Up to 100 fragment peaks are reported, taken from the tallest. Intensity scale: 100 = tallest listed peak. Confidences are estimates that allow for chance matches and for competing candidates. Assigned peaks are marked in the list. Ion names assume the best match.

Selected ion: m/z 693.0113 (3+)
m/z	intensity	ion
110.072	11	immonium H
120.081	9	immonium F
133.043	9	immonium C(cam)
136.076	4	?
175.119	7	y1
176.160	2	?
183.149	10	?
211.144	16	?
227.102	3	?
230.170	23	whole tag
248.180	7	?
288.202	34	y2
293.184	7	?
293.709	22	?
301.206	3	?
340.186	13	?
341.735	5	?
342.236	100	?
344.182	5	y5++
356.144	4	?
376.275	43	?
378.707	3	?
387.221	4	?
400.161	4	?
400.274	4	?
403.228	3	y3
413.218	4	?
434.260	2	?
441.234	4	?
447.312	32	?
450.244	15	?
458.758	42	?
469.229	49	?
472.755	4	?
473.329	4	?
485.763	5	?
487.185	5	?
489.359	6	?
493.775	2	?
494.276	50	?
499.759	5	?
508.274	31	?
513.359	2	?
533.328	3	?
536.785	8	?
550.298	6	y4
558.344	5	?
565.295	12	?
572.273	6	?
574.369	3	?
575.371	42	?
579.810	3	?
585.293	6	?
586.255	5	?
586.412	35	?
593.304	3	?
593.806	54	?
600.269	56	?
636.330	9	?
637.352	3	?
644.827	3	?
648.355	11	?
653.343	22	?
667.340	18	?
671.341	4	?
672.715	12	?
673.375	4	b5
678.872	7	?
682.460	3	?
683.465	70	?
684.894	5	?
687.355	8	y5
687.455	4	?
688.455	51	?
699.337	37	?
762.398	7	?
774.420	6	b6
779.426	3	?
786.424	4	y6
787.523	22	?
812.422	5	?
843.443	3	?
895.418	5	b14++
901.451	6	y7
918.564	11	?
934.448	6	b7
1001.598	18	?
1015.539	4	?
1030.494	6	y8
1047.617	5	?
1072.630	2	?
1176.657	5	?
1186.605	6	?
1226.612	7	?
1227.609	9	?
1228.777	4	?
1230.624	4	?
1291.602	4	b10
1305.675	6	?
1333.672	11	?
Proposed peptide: (tmt)-IESGGTC(cam)LEDVHFDLR - high, 90%
Mods: a TMT 6/10/11-plex tag on the N-terminus and carbamidomethylation on C7
Formula: C86[13C]4H142N23[15N]O30S
Theoretical neutral mass: 2076.0149 Da
Error: -1.4 ppm
Intensity explained: 12%
Bonds covered: 11 of 15
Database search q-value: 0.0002
Residues whose order the peaks leave open: I1-G5

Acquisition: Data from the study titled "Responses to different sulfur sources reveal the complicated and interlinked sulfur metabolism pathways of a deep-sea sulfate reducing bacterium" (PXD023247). The biological material was derived from Oceanidesulfovibrio marinus. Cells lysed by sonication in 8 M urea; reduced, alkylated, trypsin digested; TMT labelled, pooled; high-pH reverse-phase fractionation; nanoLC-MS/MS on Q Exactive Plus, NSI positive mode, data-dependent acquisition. Conditions of this sample: run type: fraction series; strain: CS1; material: cells. Digestion of the proteins employed trypsin. Acquired on Q Exactive Plus with HCD.